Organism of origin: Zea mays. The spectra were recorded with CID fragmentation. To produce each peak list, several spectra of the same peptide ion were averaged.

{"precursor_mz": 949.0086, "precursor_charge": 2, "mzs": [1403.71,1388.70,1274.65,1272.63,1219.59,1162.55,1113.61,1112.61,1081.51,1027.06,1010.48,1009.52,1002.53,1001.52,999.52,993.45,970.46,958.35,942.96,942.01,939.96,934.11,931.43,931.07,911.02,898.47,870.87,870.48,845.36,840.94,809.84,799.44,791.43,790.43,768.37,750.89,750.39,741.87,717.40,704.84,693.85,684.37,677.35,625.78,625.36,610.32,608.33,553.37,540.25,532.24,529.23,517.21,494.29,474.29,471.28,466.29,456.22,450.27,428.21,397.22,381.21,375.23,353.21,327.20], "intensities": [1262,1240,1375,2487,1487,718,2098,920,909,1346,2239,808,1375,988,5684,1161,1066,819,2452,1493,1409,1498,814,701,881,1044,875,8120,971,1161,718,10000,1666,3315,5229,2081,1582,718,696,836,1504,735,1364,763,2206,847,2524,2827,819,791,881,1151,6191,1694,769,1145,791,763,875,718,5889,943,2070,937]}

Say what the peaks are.
474.29 → y_4+
799.44 → y_7+
870.48 → y_8+
999.52 → y_9+
1112.61 → y_10+
1272.63 → y_11+
693.85 → y_12++
750.39 → y_13++
625.36 → b_6+
898.47 → b_8+
684.37 → y_6-H2O+
741.87 → y_13-NH3++
381.21 → b_4-NH3+
494.29 → b_5-NH3+
608.33 → b_6-NH3+
768.37 → b_7-NH3+
1010.48 → b_9-NH3+
1081.51 → b_10-NH3+
327.20 → internal-VLN
517.21 → internal-NC(+57.02)LE
540.25 → internal-PLDVD
750.89 → y_13++ isotope

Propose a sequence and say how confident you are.
1. QGLVLNC(+57.02)LEAPLDVDIK (0.99)